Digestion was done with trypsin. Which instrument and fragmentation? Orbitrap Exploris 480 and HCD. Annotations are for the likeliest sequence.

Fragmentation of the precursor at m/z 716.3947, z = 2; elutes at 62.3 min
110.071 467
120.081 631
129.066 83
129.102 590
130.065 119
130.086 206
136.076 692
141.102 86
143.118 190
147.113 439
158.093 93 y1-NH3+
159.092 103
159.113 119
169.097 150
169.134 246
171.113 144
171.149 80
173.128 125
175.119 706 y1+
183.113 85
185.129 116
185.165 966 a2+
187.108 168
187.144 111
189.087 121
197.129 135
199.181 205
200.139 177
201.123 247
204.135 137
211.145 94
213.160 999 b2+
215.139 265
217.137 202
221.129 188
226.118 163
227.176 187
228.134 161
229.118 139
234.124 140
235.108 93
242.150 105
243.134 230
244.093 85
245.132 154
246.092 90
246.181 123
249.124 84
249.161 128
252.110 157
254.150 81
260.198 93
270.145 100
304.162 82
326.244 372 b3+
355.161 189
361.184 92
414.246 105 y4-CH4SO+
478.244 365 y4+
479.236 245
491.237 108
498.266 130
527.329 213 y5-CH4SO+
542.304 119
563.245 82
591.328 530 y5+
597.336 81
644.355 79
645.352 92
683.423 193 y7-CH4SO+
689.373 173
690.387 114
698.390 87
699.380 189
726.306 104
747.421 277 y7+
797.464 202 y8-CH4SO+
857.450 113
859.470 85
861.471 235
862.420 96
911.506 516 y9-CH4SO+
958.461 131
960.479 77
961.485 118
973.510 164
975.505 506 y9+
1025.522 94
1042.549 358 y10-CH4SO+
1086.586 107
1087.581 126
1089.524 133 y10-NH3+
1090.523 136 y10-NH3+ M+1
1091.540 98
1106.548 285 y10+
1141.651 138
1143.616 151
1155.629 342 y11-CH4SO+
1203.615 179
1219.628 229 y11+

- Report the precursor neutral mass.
  1430.775 Da, obtained as 2 × (m/z − 1.00728).

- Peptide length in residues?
  13 residues long.

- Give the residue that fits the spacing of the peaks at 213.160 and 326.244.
  The spacing of 113.084 matches leucine or isoleucine (L/I), whose residue mass is 113.084.

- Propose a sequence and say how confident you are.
  IVLMNNGVLGM(+15.99)VR (confidence 0.99)

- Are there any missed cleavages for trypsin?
  No missed sites.

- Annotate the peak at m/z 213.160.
  mz=213.160; ion=b2+; description=the first 2 residues (IV), charge 1+

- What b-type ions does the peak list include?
  b2 and b3.

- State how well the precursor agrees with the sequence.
  Computed m/z 716.3942, giving +0.7 ppm error.